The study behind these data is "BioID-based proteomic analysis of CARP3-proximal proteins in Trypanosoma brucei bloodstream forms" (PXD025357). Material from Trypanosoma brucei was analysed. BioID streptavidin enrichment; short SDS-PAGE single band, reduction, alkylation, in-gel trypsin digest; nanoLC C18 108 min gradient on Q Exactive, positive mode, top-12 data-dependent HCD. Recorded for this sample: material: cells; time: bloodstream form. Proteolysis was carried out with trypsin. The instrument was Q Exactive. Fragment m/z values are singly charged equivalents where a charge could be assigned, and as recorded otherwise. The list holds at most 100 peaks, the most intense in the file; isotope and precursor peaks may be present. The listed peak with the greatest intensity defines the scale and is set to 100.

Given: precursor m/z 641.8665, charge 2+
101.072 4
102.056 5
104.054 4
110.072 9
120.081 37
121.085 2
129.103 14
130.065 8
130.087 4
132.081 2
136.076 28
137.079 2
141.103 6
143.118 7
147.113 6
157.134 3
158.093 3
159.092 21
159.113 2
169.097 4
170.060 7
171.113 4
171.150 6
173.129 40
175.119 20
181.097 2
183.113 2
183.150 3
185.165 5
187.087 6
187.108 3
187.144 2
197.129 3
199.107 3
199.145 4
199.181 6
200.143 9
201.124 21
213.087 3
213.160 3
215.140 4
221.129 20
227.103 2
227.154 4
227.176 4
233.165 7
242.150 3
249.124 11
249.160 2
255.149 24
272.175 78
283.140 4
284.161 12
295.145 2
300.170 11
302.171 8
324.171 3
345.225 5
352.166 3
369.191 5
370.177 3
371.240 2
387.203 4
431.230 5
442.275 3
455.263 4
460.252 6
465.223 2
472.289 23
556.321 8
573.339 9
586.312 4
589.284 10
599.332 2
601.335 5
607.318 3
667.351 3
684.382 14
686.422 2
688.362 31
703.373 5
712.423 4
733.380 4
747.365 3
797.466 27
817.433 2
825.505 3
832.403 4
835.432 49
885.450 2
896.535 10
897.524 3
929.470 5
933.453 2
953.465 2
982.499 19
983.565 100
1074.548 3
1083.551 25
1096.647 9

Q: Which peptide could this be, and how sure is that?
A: WISVLQNAVPR [99%]

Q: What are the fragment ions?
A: 101.072: imm Q, 158.093: y1-NH3, 159.092: imm W, 175.119: y1, 255.149: y2-NH3, 272.175: y2, 300.170: b2, 369.191: b3-H2O, 371.240: y3, 387.203: b3, 442.275: y4, 455.263: VLQN internal, 556.321: y5, 667.351: y6-NH3, 684.382: y6, 797.466: y7, 896.535: y8, 983.565: y9, 1096.647: y10

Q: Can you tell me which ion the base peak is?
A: m/z 983.565, ion y9, the last 9 residues (SVLQNAVPR), charge 1+.